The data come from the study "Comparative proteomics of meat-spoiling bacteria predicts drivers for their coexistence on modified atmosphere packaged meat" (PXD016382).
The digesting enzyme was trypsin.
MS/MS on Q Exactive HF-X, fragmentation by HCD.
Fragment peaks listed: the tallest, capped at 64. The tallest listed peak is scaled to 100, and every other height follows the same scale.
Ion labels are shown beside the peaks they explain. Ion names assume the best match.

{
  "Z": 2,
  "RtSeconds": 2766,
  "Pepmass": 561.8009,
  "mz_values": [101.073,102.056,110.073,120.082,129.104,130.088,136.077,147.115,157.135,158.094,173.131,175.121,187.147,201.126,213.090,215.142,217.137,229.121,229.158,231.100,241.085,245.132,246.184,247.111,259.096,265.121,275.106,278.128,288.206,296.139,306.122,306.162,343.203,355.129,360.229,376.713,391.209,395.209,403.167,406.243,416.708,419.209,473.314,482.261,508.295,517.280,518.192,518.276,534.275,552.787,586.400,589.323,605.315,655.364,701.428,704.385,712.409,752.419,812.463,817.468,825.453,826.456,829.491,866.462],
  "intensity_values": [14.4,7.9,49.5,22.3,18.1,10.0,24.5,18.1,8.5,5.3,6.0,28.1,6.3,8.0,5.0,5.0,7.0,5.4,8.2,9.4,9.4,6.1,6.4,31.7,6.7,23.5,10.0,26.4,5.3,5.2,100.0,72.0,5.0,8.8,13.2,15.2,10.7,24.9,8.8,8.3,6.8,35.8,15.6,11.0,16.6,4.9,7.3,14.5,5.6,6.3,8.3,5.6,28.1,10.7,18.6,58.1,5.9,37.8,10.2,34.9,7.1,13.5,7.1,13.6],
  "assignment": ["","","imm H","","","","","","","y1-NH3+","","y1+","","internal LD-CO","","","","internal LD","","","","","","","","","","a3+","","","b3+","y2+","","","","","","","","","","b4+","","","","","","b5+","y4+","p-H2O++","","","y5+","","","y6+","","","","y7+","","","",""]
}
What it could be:
* AN(-nh3)HIVALDMR, medium, 70%